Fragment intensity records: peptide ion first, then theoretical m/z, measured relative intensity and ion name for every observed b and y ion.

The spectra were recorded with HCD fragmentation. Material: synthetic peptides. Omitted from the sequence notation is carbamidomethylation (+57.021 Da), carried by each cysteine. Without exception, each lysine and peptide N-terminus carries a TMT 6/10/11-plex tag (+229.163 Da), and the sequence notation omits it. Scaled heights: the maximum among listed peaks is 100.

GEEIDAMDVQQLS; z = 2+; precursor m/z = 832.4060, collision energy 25
106.050, int 3 <y1>
219.134, int 8 <y2>
347.193, int 14 <y3>
416.234, int 4 <b2>
475.251, int 11 <y4>
545.277, int 6 <b3>
574.320, int 2 <y5>
658.361, int 24 <b4>
773.388, int 27 <b5>
844.425, int 55 <b6>
975.465, int 47 <b7>
1090.492, int 100 <b8>
1189.561, int 93 <b9>
1317.619, int 36 <b10>
1445.678, int 4 <b11>

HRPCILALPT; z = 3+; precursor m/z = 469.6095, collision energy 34
217.118, int 46 <y2>
390.710, int 2 <b4^2>
447.253, int 6 <b5^2>
503.795, int 36 <b6^2>
539.313, int 100 <b7^2>
595.855, int 30 <b8^2>
1006.582, int 1 <b6>
1077.619, int 6 <b7>

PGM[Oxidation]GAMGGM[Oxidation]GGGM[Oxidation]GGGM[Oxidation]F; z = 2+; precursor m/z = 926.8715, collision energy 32
313.122, int 79 <y2>
370.143, int 18 <y3>
427.165, int 14 <y4>
484.186, int 49 <y5>
531.280, int 32 <b3>
588.301, int 18 <b4>
631.221, int 15 <y6>
659.338, int 100 <b5>
688.243, int 14 <y7>
790.379, int 90 <b6>
802.286, int 20 <y9>
847.400, int 32 <b7>
904.422, int 46 <b8>
1051.457, int 82 <b9>
1108.479, int 34 <b10>
1165.500, int 45 <b11>
1222.522, int 66 <b12>
1369.557, int 28 <b13>

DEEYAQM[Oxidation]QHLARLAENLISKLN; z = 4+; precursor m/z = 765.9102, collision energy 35
133.061, int 12 <y1>
246.145, int 6 <y2>
345.197, int 16 <b1>
402.263, int 3 <y5^2>
474.240, int 6 <b2>
573.277, int 10 <b12^3>
603.282, int 27 <b3>
603.403, int 18 <y3>
610.972, int 7 <b13^3>
634.651, int 8 <b14^3>
677.665, int 18 <b15^3>
689.301, int 8 <b9^2>
690.435, int 100 <y4>
715.679, int 77 <b16^3>
753.374, int 25 <b17^3>
765.765, int 47 <y18^3>
785.978, int 14 <y12^2>
803.519, int 39 <y5>
837.383, int 28 <b5>
842.520, int 21 <y13^2>
911.049, int 25 <y14^2>
916.603, int 3 <y6>
939.165, int 4 <b20^3>
965.441, int 19 <b6>
975.078, int 6 <y15^2>
1015.994, int 10 <b15^2>
1073.015, int 25 <b16^2>
1129.557, int 8 <b17^2>
1240.535, int 4 <b8>

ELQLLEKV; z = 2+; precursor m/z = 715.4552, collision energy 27
359.213, int 49 <b1>
472.297, int 20 <b2>
475.344, int 26 <y2>
600.355, int 43 <b3>
604.387, int 30 <y3>
656.916, int 100 <b7^2>
713.440, int 32 <b4>
717.471, int 37 <y4>
826.524, int 26 <b5>
830.555, int 27 <y5>
955.566, int 26 <b6>
958.613, int 19 <y6>
1071.698, int 30 <y7>

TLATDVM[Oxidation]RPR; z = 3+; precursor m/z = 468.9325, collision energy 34
175.119, int 18 <y1>
214.640, int 6 <y3^2>
272.172, int 24 <y2>
331.218, int 15 <b1>
337.692, int 40 <y5^2>
428.273, int 3 <y3>
444.302, int 34 <b2>
515.339, int 34 <b3>
537.790, int 1 <y9^2>
567.313, int 3 <b8^2>
615.839, int 4 <b9^2>
616.387, int 9 <b4>
731.414, int 100 <b5>
830.482, int 4 <b6>

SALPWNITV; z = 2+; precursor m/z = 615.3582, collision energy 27
118.086, int 2 <y1>
219.134, int 50 <y2>
332.218, int 6 <y3>
388.239, int 3 <b2>
501.323, int 100 <b3>
598.376, int 4 <b4>
729.393, int 6 <y6>
784.456, int 36 <b5>
898.498, int 96 <b6>
1011.582, int 38 <b7>

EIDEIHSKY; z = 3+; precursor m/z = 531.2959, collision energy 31
182.081, int 4 <y1>
359.213, int 4 <b1>
382.219, int 42 <y4^2>
438.761, int 7 <y5^2>
472.297, int 4 <b2>
483.758, int 13 <b6^2>
503.282, int 3 <y6^2>
527.274, int 9 <b7^2>
539.339, int 26 <y2>
587.324, int 41 <b3>
626.371, int 100 <y3>
716.366, int 96 <b4>
763.430, int 27 <y4>
829.450, int 68 <b5>
876.514, int 1 <y5>
966.509, int 1 <b6>

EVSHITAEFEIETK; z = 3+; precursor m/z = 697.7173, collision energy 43
341.690, int 73 <b4^2>
359.213, int 22 <b1>
376.276, int 48 <y1>
398.232, int 16 <b5^2>
448.756, int 36 <b6^2>
458.281, int 32 <b2>
477.323, int 48 <y2>
484.274, int 23 <b7^2>
545.313, int 100 <b3>
548.795, int 16 <b8^2>
606.366, int 40 <y3>
622.330, int 2 <b9^2>
682.372, int 71 <b4>
719.450, int 21 <y4>
795.456, int 8 <b5>
848.493, int 11 <y5>
967.541, int 3 <b7>
995.561, int 5 <y6>
1096.584, int 3 <b8>
1195.641, int 2 <y8>

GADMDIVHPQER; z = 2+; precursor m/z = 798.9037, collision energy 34
175.119, int 40 <y1>
287.192, int 12 <b1>
358.229, int 12 <b2>
473.256, int 84 <b3>
529.273, int 46 <y4>
604.296, int 7 <b4>
647.327, int 7 <b10^2>
666.332, int 27 <y5>
711.848, int 13 <b11^2>
719.323, int 100 <b5>
765.400, int 20 <y6>
832.407, int 38 <b6>
878.484, int 66 <y7>
931.476, int 56 <b7>
993.511, int 14 <y8>
1068.535, int 42 <b8>
1124.552, int 50 <y9>
1239.579, int 11 <y10>
1310.616, int 11 <y11>
1422.688, int 19 <b11>

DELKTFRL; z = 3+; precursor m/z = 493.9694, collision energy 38
132.102, int 12 <y1>
345.197, int 35 <b1>
435.271, int 6 <y3>
447.292, int 24 <y5^2>
472.794, int 100 <b4^2>
474.240, int 35 <b2>
503.834, int 24 <y6^2>
523.318, int 76 <b5^2>
536.319, int 6 <y4>
568.355, int 41 <y7^2>
587.324, int 6 <b3>
596.853, int 41 <b6^2>

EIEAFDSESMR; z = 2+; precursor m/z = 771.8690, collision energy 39
175.119, int 74 <y1>
306.159, int 11 <y2>
359.213, int 100 <b1>
393.191, int 46 <y3>
472.297, int 30 <b2>
522.234, int 5 <y4>
601.339, int 50 <b3>
609.266, int 97 <y5>
672.377, int 39 <b4>
724.293, int 5 <y6>
819.445, int 10 <b5>
871.361, int 4 <y7>
934.472, int 29 <b6>
942.399, int 13 <y8>
1021.504, int 6 <b7>
1071.441, int 9 <y9>
1150.547, int 7 <b8>
1184.525, int 11 <y10>
1237.579, int 3 <b9>